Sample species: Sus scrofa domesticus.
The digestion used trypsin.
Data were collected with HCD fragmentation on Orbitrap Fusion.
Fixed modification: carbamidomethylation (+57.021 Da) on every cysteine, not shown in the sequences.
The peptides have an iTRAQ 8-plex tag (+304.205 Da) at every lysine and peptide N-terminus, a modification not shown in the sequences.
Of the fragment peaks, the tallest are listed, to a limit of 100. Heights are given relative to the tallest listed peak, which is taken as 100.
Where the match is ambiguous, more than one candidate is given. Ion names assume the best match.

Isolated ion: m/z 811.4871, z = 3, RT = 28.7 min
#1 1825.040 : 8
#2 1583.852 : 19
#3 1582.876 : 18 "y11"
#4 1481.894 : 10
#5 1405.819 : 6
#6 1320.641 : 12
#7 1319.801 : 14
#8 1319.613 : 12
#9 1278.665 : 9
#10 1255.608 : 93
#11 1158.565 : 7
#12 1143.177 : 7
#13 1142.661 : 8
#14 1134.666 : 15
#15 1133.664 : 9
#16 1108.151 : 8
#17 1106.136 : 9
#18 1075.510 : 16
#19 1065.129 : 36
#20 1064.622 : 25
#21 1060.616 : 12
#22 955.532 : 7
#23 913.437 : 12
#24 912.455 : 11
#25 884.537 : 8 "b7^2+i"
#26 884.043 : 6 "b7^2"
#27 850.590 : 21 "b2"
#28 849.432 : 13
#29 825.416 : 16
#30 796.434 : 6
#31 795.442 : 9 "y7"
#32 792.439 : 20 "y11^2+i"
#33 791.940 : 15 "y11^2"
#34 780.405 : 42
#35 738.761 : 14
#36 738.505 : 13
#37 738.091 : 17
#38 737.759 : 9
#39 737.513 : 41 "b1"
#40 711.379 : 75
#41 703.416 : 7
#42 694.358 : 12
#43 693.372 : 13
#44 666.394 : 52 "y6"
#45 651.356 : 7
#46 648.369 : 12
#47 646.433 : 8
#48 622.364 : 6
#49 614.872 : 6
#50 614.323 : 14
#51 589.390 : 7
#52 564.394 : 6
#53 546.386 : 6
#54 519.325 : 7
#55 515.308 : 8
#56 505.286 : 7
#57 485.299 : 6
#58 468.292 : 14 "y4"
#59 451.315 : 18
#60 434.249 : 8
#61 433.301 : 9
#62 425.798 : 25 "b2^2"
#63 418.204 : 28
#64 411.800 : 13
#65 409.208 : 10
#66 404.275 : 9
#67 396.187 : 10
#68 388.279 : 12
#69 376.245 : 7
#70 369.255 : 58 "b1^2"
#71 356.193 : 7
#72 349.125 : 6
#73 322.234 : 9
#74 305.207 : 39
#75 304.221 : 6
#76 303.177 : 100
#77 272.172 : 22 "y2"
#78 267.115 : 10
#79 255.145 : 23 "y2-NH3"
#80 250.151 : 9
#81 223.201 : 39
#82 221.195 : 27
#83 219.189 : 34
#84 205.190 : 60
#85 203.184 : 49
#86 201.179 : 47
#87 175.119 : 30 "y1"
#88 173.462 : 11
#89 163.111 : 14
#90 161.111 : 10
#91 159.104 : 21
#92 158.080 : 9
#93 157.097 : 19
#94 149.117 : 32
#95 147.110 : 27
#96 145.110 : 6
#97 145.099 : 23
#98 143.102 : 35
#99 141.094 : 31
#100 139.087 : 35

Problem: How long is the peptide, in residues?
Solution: It has 13 residues.

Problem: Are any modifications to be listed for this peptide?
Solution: Negative.

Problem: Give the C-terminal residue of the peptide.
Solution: Arginine [R].

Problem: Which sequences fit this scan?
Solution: KIPEEKEPTPVPR
Confidence in the match: 99%

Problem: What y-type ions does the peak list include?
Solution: y1, y2, y4, y6, y7 and y11.

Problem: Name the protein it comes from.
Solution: Titin (A0A480SN35), residues 5242 to 5254.